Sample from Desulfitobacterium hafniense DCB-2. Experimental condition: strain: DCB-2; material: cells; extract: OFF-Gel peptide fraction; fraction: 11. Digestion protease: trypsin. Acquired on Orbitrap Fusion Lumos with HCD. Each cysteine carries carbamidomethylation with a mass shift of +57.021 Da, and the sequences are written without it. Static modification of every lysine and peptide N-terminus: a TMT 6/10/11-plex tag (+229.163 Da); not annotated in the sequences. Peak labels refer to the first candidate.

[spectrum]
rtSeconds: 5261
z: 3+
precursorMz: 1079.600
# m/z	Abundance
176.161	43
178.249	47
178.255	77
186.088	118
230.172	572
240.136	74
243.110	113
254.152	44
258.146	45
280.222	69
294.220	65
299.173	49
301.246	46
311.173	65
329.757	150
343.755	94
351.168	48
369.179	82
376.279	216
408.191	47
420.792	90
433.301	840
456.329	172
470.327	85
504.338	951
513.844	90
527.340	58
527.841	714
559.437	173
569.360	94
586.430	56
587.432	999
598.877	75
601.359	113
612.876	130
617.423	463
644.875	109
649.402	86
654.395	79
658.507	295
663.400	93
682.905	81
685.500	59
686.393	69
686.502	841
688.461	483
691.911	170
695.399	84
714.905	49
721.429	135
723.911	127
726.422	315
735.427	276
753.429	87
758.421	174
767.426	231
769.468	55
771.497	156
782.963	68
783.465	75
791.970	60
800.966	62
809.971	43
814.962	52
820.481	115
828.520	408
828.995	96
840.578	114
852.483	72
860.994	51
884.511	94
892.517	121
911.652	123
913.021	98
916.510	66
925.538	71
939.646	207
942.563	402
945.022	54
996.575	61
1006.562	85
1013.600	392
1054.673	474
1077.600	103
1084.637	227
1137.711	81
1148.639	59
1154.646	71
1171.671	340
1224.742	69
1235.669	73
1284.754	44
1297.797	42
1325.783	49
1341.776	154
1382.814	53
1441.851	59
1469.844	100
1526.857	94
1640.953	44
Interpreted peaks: 376.279 y1, 433.301 y2, 504.338 y3, 617.423 y4, 688.461 y5, 892.517 y7, 1006.562 y8, 1077.600 y9, 1148.639 y10, 1235.669 y11, 587.432 b1, 294.220 b1(2+), 686.502 b2, 343.755 b2(2+), 840.578 b4, 420.792 b4(2+), 939.646 b5, 470.327 b5(2+), 1054.673 b6, 527.841 b6(2+), 601.359 b7(2+), 644.875 b8(2+), 695.399 b9(2+), 723.911 b10(2+), 767.426 b11(2+), 852.483 b13(2+), 916.510 b14(2+), 945.022 b15(2+), 771.497 y6-CH4SO, 828.520 y7-CH4SO, 942.563 y8-CH4SO, 1013.600 y9-CH4SO, 1084.637 y10-CH4SO, 1171.671 y11-CH4SO, 1284.754 y12-CH4SO, 1341.776 y13-CH4SO, 1469.844 y14-CH4SO, 1526.857 y15-CH4SO, 1137.711 b7-CH4SO, 1224.742 b8-CH4SO, 686.393 b9-H2O(2+), 1382.814 b10-CH4SO, 714.905 b10-H2O(2+), 758.421 b11-H2O(2+), 814.962 b12-H2O(2+), 559.437 a1, 658.507 a2, 911.652 a5, 186.088 GQ internal, 240.136 GSL-H2O internal, 243.110 GQG internal, 254.152 VPG internal, 258.146 GSL internal, 299.173 LGQ internal, 369.179 PGVD internal, 230.172 tag ion
Best hit: KVPGVDM[+15.9949]STGSLGQGLSAANGM[+15.9949]ALAGK, near certain, 99%
Mods: oxidation on M7 and oxidation on M22; Molecular formula: C129[13C]12H241N34[15N]3O44S2; Calculated monoisotopic mass: 3235.7513 Da; Matched intensity: 76%; Bonds covered: 23 of 26; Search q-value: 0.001; Order taken from the database: P3-G4, L12-G13, G21-M22